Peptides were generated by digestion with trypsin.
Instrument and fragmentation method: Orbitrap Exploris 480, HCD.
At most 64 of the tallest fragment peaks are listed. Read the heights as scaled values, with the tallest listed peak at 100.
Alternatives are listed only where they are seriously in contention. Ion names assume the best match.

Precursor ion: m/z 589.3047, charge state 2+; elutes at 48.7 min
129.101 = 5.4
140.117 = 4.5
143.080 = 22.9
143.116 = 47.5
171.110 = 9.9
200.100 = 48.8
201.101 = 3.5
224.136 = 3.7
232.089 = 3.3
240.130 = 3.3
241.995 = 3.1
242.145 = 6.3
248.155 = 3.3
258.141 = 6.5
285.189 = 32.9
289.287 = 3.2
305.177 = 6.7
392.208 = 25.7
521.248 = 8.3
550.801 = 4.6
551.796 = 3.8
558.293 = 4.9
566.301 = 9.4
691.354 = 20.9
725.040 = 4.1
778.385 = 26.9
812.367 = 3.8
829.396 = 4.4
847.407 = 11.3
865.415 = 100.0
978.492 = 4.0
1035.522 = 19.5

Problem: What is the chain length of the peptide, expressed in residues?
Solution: It has 13 residues.

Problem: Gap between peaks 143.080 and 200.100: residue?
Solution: The gap is 57.020, which matches glycine (G), residue mass 57.021.

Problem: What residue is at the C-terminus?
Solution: Lysine, K.

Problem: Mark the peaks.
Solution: 129.101 is y1-H2O, 143.080 is b2, 143.116 is int GI-CO, 171.110 is int GI, 200.100 is b3, 232.089 is int SSG, 240.130 is int GIS-H2O, 242.145 is int AGI, 248.155 is y2, 258.141 is int GIS, 305.177 is y3, 392.208 is y4, 521.248 is y5, 691.354 is y7, 778.385 is y8, 847.407 is y9-H2O, 865.415 is y9, 978.492 is y10, 1035.522 is y11

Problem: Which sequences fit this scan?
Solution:
#1 AAGISSGLESGTK: 99%

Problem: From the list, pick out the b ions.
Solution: b2 and b3.